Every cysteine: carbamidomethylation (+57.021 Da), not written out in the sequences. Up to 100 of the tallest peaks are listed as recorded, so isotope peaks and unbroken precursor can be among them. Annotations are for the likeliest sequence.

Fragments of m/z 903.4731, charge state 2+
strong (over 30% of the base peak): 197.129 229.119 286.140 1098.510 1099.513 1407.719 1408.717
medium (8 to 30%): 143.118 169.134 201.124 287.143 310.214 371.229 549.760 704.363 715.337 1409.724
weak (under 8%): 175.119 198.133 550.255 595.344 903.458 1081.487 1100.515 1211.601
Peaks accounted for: [(286.140, "b3"), (1098.510, "y10"), (1407.719, "y13"), (1408.717, "y13 13C"), (197.129, "int PV"), (1099.513, "y10 13C"), (229.119, "b2"), (310.214, "int IPV"), (1409.724, "y13 13C2"), (201.124, "a2"), (169.134, "int PV-CO"), (704.363, "y13²⁺"), (287.143, "b3 13C"), (549.760, "y10²⁺"), (715.337, "y6"), (1211.601, "y11"), (175.119, "y1"), (595.344, "b6"), (1081.487, "y10-NH3"), (1100.515, "y10 13C2"), (198.133, "int PV 13C")]
Interpretation: DLGIPVLPNTAGCHSVR, strong, 90%
Formula: C77H128N24O24S; Calculated mass: 1804.9254 Da; Explained intensity: 93%; Protein match: Thiazole synthase (thiG, A1AY12); Location: 58-74; Observed mass: 1804.932 Da

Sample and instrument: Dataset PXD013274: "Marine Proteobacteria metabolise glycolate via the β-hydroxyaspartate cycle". Organism: Paracoccus denitrificans PD1222. Sample conditions: strain: PD1222; material: cells; time: mid-exponential phase; extract: SDS lysate, tryptic peptides (SP3). The enzyme used for digestion was trypsin. Instrument = Q Exactive.